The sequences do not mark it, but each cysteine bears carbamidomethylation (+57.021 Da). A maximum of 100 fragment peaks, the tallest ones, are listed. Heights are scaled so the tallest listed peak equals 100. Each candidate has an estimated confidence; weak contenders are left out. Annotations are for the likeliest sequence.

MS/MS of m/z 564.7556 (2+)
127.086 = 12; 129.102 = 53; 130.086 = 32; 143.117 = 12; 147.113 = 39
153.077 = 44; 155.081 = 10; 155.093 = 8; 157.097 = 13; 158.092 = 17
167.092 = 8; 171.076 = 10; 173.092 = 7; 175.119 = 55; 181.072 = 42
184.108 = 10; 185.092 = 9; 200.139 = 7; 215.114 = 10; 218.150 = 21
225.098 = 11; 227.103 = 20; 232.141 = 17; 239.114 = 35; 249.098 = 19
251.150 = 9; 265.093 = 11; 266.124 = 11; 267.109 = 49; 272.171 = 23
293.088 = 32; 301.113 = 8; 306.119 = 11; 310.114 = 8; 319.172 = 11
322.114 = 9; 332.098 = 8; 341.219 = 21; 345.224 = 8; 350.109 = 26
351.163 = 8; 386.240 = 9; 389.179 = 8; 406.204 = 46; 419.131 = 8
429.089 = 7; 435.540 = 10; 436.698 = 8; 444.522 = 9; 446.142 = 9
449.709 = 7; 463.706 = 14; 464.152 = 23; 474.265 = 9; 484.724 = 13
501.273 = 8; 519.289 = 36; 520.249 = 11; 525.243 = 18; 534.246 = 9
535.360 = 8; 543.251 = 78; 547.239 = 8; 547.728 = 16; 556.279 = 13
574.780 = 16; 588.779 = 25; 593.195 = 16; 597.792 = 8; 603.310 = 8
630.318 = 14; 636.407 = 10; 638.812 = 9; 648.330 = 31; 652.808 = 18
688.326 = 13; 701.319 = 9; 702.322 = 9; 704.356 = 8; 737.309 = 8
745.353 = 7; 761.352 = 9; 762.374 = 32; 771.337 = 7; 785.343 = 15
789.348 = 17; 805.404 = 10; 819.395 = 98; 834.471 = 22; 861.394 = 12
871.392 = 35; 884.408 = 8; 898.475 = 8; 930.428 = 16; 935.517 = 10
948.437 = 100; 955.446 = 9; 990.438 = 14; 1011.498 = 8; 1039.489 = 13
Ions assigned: 153.077: a1+; 158.092: y1-NH3+; 175.119: y1+; 181.072: b1+; 215.114: y2-NH3+; 232.141: y2+; 301.113: int(EGN); 310.114: b2+; 319.172: y3+; 389.179: y4-NH3+; 406.204: y4+; 464.152: b4-NH3+; 501.273: y5-H2O+; 519.289: y5+; 593.195: b5-NH3+; 630.318: y6-H2O+; 648.330: y6+; 745.353: y7-NH3+; 762.374: y7+; 819.395: y8+; 930.428: y9-H2O+; 948.437: y9+
Candidates: {"(+43.01)-HEGNEISSGR": "high, 99%"}
PTMs: carbamylation on the N-terminus | Chemical formula: C43H69N17O19 | Calculated monoisotopic mass: 1127.4956 Da | Precursor mass error: +1.0 ppm | Share of listed intensity explained: 36% | Protein: Titin (TTN, Q8WZ42) | Species: Homo sapiens | Order taken from the database: none

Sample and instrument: The sample was prepared from Homo sapiens. Experimental condition: clinical group: histologically normal; time: adult; material: heart; extract: basic reversed-phase peptide fractionation; method: basic reversed-phase fractionation, LTQ Orbitrap Elite; fraction: 19. Method used for fragmentation: HCD.